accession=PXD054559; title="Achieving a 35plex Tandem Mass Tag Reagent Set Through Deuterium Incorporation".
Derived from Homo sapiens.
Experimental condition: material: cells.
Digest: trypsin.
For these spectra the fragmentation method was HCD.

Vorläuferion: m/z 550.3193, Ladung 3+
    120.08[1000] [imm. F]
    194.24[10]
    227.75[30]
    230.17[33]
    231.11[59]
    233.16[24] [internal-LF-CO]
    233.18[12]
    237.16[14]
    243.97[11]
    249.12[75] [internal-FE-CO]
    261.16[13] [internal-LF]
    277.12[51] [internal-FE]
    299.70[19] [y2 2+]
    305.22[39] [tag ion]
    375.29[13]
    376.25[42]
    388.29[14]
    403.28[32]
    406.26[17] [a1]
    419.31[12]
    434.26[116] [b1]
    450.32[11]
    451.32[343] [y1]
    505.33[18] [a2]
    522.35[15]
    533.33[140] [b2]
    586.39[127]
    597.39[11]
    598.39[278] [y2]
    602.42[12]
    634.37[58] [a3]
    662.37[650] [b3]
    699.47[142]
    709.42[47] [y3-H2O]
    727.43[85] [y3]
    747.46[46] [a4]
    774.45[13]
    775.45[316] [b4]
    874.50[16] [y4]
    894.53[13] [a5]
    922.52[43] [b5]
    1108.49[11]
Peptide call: [TMTpro]-EVELFEFK[TMTpro]
P(correct): 0.99
Chemical formula: C66[13C]14H123N11[15N]4O21 | Theoretical neutral mass: 1647.9369 Da | Cleavages seen: 7 of 7 | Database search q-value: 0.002 | Species: Homo sapiens | Neutral mass: 1647.936 Da | Termini: one end was not made by the enzyme